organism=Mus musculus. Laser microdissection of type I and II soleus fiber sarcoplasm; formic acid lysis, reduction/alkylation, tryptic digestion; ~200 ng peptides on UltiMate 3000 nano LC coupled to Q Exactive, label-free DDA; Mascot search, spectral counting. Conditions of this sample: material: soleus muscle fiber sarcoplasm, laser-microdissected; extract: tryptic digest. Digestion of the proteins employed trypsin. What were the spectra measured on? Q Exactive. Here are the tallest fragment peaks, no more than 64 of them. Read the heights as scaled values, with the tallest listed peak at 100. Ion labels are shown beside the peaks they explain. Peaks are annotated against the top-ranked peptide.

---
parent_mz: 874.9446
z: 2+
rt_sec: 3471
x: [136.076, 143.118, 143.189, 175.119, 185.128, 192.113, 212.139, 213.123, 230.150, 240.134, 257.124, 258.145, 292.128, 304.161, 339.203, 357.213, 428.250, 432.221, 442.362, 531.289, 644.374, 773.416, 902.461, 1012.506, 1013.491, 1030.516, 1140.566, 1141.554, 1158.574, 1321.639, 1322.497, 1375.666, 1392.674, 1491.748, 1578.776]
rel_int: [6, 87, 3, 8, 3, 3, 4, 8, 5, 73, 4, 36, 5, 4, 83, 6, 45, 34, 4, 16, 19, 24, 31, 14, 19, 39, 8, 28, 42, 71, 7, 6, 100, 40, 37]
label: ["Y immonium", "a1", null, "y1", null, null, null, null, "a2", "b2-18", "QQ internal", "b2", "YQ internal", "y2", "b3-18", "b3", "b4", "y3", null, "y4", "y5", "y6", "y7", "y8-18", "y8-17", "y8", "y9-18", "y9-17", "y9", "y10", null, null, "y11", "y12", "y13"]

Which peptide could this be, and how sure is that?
{"(+57.02)-ISVAYQQEELVQER": "85%"}

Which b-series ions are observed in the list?
b2, b3 and b4.